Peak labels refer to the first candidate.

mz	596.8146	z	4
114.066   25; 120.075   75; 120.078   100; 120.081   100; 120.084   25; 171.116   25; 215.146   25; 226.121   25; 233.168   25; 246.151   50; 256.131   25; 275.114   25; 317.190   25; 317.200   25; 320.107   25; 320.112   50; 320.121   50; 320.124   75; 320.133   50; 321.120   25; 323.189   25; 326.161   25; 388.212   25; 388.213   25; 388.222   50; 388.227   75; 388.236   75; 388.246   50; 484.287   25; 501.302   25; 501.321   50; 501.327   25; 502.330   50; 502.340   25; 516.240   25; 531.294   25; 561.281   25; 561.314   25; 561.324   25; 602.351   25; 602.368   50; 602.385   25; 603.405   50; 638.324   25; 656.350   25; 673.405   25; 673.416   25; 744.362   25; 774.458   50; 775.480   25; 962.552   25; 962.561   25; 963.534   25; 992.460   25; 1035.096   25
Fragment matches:
ion	m/z
y3	317.19
y4	388.23
y5	501.32
y6	602.37
y7	673.41
y8	774.46
b3	320.12
b10	992.46
y5-NH3	484.29
immonium F	120.08
Top candidate: DGFIGSSTNLIM(+15.99)VASTTATLAAAR
Probability correct: 90%
Could also be: -
Molecular formula: C101H170N28O36S
Mass error: +10.0 ppm
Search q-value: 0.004
From protein: Photosystem I reaction center subunit psaK, chloroplastic (PSAK, P14225)
Protein's organism: Chlamydomonas reinhardtii
Precursor neutral mass: 2383.229 Da
Stretches of unproven order: D1-F3, I4-L10, I11-T16, A22-R24

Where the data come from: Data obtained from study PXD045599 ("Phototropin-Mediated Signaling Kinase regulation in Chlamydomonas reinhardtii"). Material from Chlamydomonas reinhardtii was analysed. Cleavage enzyme: trypsin. For these measurements the instrument was TripleTOF 5600.